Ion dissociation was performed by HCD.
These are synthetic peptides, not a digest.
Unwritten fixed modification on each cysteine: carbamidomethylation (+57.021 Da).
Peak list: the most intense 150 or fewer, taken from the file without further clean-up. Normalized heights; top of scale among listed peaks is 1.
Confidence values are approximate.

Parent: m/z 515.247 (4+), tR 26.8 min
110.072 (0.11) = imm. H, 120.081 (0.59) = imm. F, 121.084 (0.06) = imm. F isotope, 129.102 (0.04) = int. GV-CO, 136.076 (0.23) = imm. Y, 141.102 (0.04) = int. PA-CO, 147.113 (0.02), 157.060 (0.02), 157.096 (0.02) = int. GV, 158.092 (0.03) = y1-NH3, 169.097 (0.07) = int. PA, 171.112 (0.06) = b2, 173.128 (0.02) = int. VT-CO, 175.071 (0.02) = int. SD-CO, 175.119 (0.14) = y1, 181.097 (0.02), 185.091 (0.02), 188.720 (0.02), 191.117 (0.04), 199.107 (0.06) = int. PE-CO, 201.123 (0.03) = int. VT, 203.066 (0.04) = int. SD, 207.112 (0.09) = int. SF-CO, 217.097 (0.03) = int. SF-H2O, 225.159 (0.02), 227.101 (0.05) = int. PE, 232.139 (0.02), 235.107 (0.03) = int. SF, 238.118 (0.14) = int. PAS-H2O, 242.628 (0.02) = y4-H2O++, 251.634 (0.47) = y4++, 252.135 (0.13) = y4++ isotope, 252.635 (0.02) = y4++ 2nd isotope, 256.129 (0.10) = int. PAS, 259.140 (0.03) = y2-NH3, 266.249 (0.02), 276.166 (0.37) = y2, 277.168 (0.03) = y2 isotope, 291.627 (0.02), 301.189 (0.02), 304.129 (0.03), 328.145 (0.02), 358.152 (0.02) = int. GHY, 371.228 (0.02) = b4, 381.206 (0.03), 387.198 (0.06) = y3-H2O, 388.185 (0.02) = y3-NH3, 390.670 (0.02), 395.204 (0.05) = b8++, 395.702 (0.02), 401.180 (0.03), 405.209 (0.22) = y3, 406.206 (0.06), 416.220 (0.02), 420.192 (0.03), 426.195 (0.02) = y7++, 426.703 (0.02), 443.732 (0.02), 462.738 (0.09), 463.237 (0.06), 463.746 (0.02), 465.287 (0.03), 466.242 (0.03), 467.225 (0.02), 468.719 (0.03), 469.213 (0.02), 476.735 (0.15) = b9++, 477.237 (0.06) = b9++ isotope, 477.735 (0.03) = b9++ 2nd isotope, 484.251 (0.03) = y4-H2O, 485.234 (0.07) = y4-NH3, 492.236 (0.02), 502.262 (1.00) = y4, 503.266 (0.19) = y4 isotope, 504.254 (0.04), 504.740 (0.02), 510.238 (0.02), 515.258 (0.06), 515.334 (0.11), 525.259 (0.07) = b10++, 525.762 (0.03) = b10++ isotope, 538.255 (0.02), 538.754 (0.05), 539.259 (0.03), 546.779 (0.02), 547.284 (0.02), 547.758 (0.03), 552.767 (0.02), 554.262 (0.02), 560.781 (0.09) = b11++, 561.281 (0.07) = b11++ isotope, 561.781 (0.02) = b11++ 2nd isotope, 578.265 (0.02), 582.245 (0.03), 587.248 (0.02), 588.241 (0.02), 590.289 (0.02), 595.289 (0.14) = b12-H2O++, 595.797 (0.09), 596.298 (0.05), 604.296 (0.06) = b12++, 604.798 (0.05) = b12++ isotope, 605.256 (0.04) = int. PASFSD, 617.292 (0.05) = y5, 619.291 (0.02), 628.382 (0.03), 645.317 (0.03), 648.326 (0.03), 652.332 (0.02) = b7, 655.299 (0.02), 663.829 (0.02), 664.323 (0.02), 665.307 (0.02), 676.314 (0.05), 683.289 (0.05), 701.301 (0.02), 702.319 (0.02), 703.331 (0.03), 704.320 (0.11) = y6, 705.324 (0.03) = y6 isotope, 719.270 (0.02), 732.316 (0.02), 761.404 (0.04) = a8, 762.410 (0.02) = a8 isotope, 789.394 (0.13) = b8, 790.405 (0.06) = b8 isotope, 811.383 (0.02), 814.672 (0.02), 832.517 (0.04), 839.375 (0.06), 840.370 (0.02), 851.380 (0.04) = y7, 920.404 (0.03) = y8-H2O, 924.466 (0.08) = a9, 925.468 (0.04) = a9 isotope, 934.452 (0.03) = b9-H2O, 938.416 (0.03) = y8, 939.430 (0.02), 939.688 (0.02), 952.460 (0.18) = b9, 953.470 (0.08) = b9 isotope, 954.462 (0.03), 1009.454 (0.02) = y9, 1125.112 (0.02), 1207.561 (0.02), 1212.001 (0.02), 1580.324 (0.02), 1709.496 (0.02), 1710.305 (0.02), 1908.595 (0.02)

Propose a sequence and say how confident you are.
* LGVTSHGHYPASFSDPETR - 0.99